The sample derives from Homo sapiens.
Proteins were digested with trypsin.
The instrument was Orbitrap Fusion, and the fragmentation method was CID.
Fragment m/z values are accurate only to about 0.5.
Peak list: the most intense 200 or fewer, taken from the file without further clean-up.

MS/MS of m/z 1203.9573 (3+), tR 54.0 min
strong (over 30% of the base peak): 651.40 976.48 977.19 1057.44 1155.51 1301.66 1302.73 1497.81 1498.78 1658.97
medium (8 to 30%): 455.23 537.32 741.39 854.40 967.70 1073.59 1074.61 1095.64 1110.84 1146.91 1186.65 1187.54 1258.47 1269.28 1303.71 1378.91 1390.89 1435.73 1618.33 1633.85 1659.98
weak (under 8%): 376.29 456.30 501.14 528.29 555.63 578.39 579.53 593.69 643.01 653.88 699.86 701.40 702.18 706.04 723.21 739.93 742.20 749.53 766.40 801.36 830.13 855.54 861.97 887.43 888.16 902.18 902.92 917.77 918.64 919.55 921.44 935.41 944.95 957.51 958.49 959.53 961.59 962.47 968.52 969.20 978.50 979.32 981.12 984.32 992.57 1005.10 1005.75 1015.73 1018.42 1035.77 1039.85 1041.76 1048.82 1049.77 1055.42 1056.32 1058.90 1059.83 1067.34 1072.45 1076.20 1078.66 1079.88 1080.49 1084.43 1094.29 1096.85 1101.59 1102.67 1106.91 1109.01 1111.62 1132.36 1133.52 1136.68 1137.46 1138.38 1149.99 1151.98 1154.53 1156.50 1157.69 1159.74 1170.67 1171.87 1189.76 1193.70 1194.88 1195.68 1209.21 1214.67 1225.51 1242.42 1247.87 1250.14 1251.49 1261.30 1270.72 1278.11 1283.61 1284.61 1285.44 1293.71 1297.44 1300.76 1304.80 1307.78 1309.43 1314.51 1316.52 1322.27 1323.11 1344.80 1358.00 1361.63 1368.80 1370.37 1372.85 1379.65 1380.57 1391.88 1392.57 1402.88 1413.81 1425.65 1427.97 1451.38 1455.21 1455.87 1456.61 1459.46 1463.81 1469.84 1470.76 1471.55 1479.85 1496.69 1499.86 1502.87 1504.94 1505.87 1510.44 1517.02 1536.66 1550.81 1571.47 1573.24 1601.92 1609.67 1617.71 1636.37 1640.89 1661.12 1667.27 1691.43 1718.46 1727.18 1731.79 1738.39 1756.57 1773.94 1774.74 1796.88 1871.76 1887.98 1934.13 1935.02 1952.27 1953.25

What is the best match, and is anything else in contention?
[TMT6plex]-DRAEWADIDPVPQNDGPNPVVQIIYSDK[TMT6plex] 99%

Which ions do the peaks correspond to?
1301.66 is b9, 1057.44 is y17(2+), 1155.51 is y19(2+), 1497.81 is b11, 1302.73 is b9 isotope, 1658.97 is y13, 976.48 is b15(2+), 651.40 is b9(2+), 1498.78 is b11 isotope, 1659.98 is y13 isotope, 1073.59 is b7, 1390.89 is y10, 967.70 is y6 or b15-H2O(2+), 854.40 is y5, 1435.73 is b24(2+), 537.32 is b7(2+), 1269.28 is y21(2+), 1095.64 is y7, 741.39 is y4, 1258.47 is b21(2+), 1110.84 is b18(2+), 1378.91 is b23(2+), 1074.61 is b7 isotope, 1186.65 is b8, 1601.92 is y12, 1078.66 is y7-NH3, 1322.27 is b22(2+), 376.29 is y1, 742.20 is y4 isotope, 578.39 is y3, 1391.88 is y10 isotope, 1283.61 is b9-H2O, 1504.94 is y11, 1773.94 is y14, 855.54 is y5 isotope, 958.49 is b6, 1887.98 is y15, 1774.74 is y14 isotope, 1005.10 is b16(2+), 579.53 is y3 isotope, 959.53 is b6 isotope, 1505.87 is y11 isotope

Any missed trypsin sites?
Yes, 1: after R2.

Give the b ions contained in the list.
b6, b7, b8, b9, b11, b15, b16, b18, b21, b22, b23 and b24.

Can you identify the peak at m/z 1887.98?
The peak at m/z 1887.98 belongs to y15, i.e. the last 15 residues (NDGPNPVVQIIYSDK), charge 1+.